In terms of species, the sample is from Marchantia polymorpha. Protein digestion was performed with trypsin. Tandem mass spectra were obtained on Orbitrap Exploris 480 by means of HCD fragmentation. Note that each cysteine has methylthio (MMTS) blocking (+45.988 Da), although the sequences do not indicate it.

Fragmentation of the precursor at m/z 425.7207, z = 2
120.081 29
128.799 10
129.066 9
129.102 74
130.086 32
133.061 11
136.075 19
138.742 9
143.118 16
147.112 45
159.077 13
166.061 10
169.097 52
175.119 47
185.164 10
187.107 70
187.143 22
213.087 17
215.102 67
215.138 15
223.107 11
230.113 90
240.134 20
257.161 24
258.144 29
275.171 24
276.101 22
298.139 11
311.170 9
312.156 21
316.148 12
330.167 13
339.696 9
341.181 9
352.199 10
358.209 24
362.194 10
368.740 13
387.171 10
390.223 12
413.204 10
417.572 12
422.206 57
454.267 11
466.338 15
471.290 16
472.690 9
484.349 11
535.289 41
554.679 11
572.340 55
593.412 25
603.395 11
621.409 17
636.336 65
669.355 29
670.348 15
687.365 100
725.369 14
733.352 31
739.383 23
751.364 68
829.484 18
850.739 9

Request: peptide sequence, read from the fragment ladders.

The neutral mass of the precursor (m/z 425.7207, 2+) is 849.427 Da.

y series read C-terminus first; origin at water plus a proton (19.018):
y1 147.112: +128.094 = K
y2 275.171: +128.059 = Q
y3 422.206: +147.035 = M(+15.99)
y4 535.289: +113.083 = L/I
y5 636.336: +101.047 = T
y6 751.364: +115.028 = D
From the final y ion to the full peptide (MH+): 99.07 = V

b series, read from the N-terminus, starting from a proton (1.007):
b2 215.102: +214.095 = a gap that could be D + V
b3 316.148: +101.046 = T

Sequence matched: VDTLM[Oxidation]QK (theoretical mass 849.427 Da). Telling L from I takes more than these masses.

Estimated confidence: near certain
Fragment assignments: 147.112 y1 | 275.171 y2 | 422.206 y3 | 535.289 y4 | 636.336 y5 | 751.364 y6 | 215.102 b2 | 316.148 b3 | 129.102 y1-H2O | 130.086 y1-NH3 | 257.161 y2-H2O | 258.144 y2-NH3 | 358.209 y3-CH4SO | 471.290 y4-CH4SO | 572.340 y5-CH4SO | 687.365 y6-CH4SO | 733.352 y6-H2O | 298.139 b3-H2O | 187.107 a2 | 312.156 internal DTL-H2O | 330.167 internal DTL